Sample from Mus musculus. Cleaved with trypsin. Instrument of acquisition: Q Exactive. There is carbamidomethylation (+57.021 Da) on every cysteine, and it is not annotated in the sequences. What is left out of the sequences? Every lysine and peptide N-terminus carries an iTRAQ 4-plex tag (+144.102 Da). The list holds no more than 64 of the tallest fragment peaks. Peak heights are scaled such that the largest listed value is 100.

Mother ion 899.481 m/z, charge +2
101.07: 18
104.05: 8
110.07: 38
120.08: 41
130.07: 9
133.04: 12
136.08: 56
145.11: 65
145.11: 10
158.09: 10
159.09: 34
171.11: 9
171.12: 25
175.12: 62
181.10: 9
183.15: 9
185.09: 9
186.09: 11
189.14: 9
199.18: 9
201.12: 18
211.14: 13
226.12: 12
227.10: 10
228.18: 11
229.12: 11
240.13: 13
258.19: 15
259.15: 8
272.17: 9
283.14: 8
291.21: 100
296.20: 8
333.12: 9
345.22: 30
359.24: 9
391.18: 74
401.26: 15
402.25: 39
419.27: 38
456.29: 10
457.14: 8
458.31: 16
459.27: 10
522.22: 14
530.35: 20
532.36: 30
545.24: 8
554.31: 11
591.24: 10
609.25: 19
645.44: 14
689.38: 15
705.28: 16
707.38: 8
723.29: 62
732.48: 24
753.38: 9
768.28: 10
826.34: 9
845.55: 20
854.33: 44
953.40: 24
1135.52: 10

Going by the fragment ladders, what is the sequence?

Precursor m/z 899.481, charge 2+, neutral mass 1796.947 Da.

y series from the C-terminal end, starting value H2O + H+ (19.018):
y1 291.21: +272.19 = K(+144.10)
y2 419.27: +128.06 = Q
y3 532.36: +113.09 = L/I
y4 645.44: +113.08 = L/I
y5 732.48: +87.04 = S
y6 845.55: +113.07 = L/I
Last y -> MH+ (whole peptide): 952.40 = an unassigned stretch

We read the b series from the N-terminus, starting from a proton (1.007):
b2 391.18: +390.17 = possibly D + M, after taking off the terminal +144.10 (order not shown)
b3 522.22: +131.04 = M
b4 609.25: +87.03 = S
b5 723.29: +114.04 = N
b6 854.33: +131.04 = M
b7 953.40: +99.07 = V

Result: [390.17]MSNMVLSLLQK, incomplete where a mass is shown. I and L are not distinguished.

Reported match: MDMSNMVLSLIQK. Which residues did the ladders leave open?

(+144.10)-MD accounts for the 390.17 gap (calc. 390.169).
Its calculated mass is 1796.944 Da, and the precursor gives 1796.947.

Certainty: 99%
Interpreted peaks:
  101.07 imm(Q)
  104.05 imm(M)
  145.11 whole tag
  201.12 int LS
  291.21 y1
  333.12 int MSN
  391.18 b2
  401.26 y2-18
  402.25 y2-17
  419.27 y2
  522.22 b3
  532.36 y3
  591.24 b4-18
  609.25 b4
  645.44 y4
  705.28 b5-18
  723.29 b5
  732.48 y5
  826.34 a6
  845.55 y6
  854.33 b6
  953.40 b7
  1135.52 b9-18